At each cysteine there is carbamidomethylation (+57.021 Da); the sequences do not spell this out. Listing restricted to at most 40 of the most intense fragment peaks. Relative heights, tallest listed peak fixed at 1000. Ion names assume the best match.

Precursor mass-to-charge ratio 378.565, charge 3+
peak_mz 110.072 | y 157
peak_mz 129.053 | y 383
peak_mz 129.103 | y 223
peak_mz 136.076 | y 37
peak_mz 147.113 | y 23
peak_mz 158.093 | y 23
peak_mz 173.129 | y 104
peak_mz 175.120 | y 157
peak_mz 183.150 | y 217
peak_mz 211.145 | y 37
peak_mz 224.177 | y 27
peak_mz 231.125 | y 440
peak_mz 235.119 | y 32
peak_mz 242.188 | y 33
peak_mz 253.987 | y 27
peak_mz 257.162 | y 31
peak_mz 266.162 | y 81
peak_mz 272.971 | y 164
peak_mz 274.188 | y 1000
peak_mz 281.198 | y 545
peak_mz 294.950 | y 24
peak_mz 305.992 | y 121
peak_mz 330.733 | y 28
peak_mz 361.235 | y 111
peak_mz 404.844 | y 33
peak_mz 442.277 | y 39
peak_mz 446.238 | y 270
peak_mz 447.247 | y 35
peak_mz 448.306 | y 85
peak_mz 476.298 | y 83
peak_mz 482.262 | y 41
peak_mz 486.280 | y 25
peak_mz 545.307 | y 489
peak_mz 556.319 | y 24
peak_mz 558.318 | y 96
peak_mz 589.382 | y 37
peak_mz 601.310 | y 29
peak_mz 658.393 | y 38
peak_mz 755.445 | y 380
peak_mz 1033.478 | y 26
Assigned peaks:
175.120  y1+ +R
274.188  y2+ +V
446.238  y4+ +GD
545.307  y5+ +V
658.393  y6+ +I
755.445  y7+ +P
242.188  b2+ +IK
476.298  b4+ +HP
589.382  b5+ +I
158.093  y1-NH3+
257.162  y2-NH3+
224.177  b2-H2O+
361.235  b3-H2O+
448.306  a4+
183.150  int(PI-CO)
211.145  int(PI)
235.119  int(HP)
266.162  int(KH)
482.262  int(PIVGD)
110.072  imm. H
Top hit: IKHPIVGDVR - 0.99
Monoisotopic mass: 1132.6717 Da
Intensity explained: 58%
Protein match: 5-phosphohydroxy-L-lysine phospho-lyase (PHYKPL, Q8IUZ5)
Species: Homo sapiens

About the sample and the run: The sample under study is from Homo sapiens. Protein cleavage by trypsin. Fragmentation: HCD.